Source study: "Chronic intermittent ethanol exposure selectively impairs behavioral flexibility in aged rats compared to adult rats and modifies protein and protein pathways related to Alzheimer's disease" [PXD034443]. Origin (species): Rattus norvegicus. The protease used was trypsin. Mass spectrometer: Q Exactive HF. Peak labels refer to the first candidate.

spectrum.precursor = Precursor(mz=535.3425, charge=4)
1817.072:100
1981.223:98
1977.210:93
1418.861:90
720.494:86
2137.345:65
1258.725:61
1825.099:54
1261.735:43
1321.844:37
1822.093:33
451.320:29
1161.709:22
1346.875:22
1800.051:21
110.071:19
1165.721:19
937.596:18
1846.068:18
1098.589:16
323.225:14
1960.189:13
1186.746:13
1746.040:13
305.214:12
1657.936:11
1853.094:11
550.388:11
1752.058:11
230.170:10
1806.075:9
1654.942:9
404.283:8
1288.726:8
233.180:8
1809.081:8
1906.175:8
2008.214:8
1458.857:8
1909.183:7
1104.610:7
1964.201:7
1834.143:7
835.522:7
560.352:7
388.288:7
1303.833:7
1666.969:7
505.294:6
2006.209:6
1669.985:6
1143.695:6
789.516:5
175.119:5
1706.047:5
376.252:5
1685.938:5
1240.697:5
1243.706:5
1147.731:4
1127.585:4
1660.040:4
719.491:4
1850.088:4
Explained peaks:
y1 +K[+304.2071]: 451.320
y2 +V: 550.388
y4 +GL: 720.494
y5 +N[+0.9840]: 835.522
b1 +[+304.2071]-A: 376.252
b2 +E: 505.294
b3 +K[+304.2071]: 937.596
b5 +PL: 1147.731
b6 +R: 1303.833
b7 +N[+0.9840]: 1418.861
b8-NH3: 1458.857
whole tag: 305.214
Leading candidate: [+304.2071]-AEK[+304.2071]PLRN[+0.9840]GLVK[+304.2071], near certain, 98%
PTMs: a TMTpro tag on the N-terminus, a TMTpro tag on K3, deamidation on N7 and a TMTpro tag on K11
Cleavages seen: 8 of 10
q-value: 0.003
From protein: Growth differentiation factor 1 (Cers1, Q1HL14)
Species: Rattus norvegicus
Stretches of unproven order: P4-L5, G8-L9